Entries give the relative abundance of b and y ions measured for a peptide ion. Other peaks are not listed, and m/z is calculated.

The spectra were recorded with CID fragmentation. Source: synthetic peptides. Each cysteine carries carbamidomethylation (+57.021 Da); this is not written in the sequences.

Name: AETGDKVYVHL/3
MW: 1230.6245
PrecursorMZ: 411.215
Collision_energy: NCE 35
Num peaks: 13
201.087 90 b2+
266.150 20 y4++
302.135 10 b3+
315.684 40 y5++
351.177 10 b7++
368.229 40 y3+
465.756 60 y8++
474.183 669 b5+
482.243 20 b9++
516.280 999 y9++
531.293 60 y4+
550.772 30 b10++
580.801 30 y10++

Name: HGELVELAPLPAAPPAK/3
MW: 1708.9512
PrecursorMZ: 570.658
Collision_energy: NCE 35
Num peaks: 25
326.195 400 y7++
333.166 30 b6++
389.708 579 b7++
412.255 120 y4+
425.227 979 b8++
431.263 999 y9++
466.782 110 y10++
473.753 440 b9++
483.293 30 y5+
523.324 20 y11++
530.295 370 b10++
536.283 30 b5+
554.330 20 y6+
578.822 10 b11++
614.340 50 b12++
649.859 220 b13++
651.382 789 y7+
665.325 300 b6+
764.466 30 y8+
778.409 330 b7+
782.430 40 b16++
849.446 709 b8+
861.519 959 y9+
932.556 30 y10+
1059.583 100 b10+

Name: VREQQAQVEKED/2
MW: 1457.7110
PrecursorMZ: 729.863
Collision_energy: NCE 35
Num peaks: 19
391.182 140 y3+
513.278 40 b4+
520.225 80 y4+
534.775 20 b9++
598.823 130 b10++
602.278 20 y10++
619.293 160 y5+
641.337 110 b5+
663.344 999 b11++
680.329 70 y11++
712.374 480 b6+
747.352 40 y6+
818.389 20 y7+
840.432 280 b7+
939.501 460 b8+
946.448 20 y8+
1068.543 629 b9+
1074.506 10 y9+
1196.638 80 b10+

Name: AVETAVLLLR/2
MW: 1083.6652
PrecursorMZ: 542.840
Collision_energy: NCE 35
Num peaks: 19
171.113 110 b2+
175.119 989 y1+
288.203 709 y2+
300.155 100 b3+
307.223 30 y5++
342.742 30 y6++
393.266 20 y7++
401.287 859 y3+
457.787 270 y8++
472.240 579 b5+
507.321 659 y9++
514.371 899 y4+
571.309 350 b6+
613.440 999 y5+
684.477 659 y6+
785.524 360 y7+
797.477 490 b8+
910.561 200 b9+
914.567 440 y8+

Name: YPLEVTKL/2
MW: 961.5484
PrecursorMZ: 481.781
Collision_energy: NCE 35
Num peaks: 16
260.197 50 y2+
261.123 170 b2+
295.181 20 y5++
351.723 60 y6++
361.245 90 y3+
374.207 60 b3+
400.250 999 y7++
416.234 50 b7++
460.313 240 y4+
503.250 100 b4+
589.356 240 y5+
602.318 90 b5+
702.440 470 y6+
703.366 270 b6+
799.492 230 y7+
831.461 120 b7+

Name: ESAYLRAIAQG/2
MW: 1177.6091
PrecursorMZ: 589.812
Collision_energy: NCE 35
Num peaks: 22
204.098 140 y2+
275.135 410 y3+
288.119 20 b3+
388.219 60 y4+
396.206 10 b7++
446.256 30 y8++
451.182 40 b4+
452.748 40 b8++
459.256 80 y5+
481.775 210 y9++
488.267 190 b9++
525.291 70 y10++
552.296 999 b10++
564.266 110 b5+
615.357 190 y6+
720.367 70 b6+
728.441 190 y7+
791.405 70 b7+
891.505 80 y8+
904.489 839 b8+
962.542 60 y9+
975.526 519 b9+

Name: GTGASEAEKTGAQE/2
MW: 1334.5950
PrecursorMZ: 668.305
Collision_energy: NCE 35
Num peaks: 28
276.119 190 y2+
287.135 50 b4+
347.156 30 y3+
374.167 30 b5+
404.178 40 y4+
417.204 40 y8++
466.720 190 b10++
481.725 20 y9++
495.230 40 b11++
503.210 110 b6+
505.225 230 y5+
560.759 110 y11++
574.247 120 b7+
589.270 230 y12++
594.778 719 b13++
633.320 340 y6+
639.794 50 y13++
703.289 130 b8+
762.363 430 y7+
831.384 180 b9+
833.400 999 y8+
932.432 120 b10+
962.443 320 y9+
989.453 110 b11+
1049.475 310 y10+
1060.491 509 b12+
1120.512 10 y11+
1188.549 40 b13+

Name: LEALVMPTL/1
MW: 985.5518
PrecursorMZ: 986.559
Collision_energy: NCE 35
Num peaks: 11
314.171 40 b3+
330.202 100 y3+
427.255 30 b4+
461.243 280 y4+
526.324 200 b5+
560.311 40 y5+
657.364 999 b6+
673.395 20 y6+
744.432 50 y7+
754.417 40 b7+
855.464 120 b8+

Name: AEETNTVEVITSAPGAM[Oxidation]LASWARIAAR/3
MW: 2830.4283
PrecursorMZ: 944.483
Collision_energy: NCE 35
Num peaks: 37
317.193 10 y3+
431.177 20 b4+
545.220 30 b5+
557.828 30 y10++
586.378 20 y5+
631.345 20 y11++
646.268 40 b6+
657.415 40 y6+
666.864 10 y12++
743.901 440 y14++
745.336 130 b7+
779.420 300 y15++
822.936 310 y16++
843.495 60 y7+
873.459 450 y17++
874.379 140 b8+
930.001 589 y18++
930.527 90 y8+
973.447 70 b9+
979.536 290 y19++
1001.564 20 y9+
1044.057 999 y20++
1086.531 60 b10+
1093.591 370 y21++
1114.648 30 y10+
1144.115 270 y22++
1187.579 50 b11+
1201.136 170 y23++
1251.660 100 y24++
1258.129 10 b24++
1261.683 20 y11+
1274.611 40 b12+
1293.647 40 b25++
1316.182 60 y25++
1329.166 50 b26++
1345.648 40 b13+
1380.703 10 y26++

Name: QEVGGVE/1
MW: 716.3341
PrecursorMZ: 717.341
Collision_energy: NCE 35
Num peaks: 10
247.129 26 y2+
258.108 90 b2+
304.150 64 y3+
357.177 243 b3+
361.172 128 y4+
414.198 77 b4+
460.240 640 y5+
471.220 128 b5+
570.288 999 b6+
589.283 13 y6+